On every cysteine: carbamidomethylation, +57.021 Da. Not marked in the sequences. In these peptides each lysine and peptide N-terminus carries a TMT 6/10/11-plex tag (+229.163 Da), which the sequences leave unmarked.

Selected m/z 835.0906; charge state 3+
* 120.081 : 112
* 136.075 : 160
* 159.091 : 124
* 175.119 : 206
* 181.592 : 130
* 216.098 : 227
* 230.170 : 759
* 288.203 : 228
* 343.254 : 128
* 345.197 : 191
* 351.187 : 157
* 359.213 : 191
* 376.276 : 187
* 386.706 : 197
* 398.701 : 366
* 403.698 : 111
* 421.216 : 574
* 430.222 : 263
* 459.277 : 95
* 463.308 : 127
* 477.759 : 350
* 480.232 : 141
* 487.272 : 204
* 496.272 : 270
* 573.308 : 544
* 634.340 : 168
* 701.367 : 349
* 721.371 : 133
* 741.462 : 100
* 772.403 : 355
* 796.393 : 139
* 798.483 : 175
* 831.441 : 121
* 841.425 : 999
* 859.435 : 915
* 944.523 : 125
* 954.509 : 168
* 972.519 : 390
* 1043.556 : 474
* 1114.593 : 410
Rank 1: EHWNYFGADENLGPVAVSIR (fairly high)
Modified residues: only the fixed ones
Chemical formula: C111[13C]4H168N29[15N]O33
Theoretical neutral mass: 2502.2495 Da
Mass error: +0.2 ppm
Bond coverage: 8 of 19
Measured neutral mass: 2502.250 Da
Order taken from the database: W3-N4, F6-L12, P14-S18
Explained peaks: Imm-F 120.081, Imm-Y 136.075, Imm-W 159.091, y1 175.119, cleaved tag 230.170, y2 288.203, b1 359.213, b4^2 398.701, b5^2 480.232, b2 496.272, y7 741.462, b4 796.393, y8 798.483

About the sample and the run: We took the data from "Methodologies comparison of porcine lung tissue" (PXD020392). The sample under study is from Sus scrofa domesticus. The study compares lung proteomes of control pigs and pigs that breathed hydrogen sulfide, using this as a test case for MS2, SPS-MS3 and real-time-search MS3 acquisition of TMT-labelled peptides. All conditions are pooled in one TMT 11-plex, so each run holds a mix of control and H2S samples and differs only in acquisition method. Recorded for this sample: material: lung tissue; tmt mix: control and hydrogen sulfide inhalation lung samples; fraction: fraction 4. Digestion protease: trypsin. Instrument: Orbitrap Fusion Lumos (fragmentation by HCD).